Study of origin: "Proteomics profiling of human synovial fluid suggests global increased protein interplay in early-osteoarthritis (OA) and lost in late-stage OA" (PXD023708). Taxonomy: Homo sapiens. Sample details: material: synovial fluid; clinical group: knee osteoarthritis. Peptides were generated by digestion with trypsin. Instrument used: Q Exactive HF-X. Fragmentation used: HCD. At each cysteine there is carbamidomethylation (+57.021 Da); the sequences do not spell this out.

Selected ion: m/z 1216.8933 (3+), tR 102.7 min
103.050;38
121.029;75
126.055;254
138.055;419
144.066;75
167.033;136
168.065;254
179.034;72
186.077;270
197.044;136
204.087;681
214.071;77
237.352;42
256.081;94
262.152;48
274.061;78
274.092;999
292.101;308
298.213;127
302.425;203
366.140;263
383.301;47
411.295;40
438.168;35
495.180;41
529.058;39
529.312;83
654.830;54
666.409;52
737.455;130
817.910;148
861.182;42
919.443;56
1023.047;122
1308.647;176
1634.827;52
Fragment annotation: nothing assigned
Sequences that fit: no confident match
Neutral mass: 3647.658 Da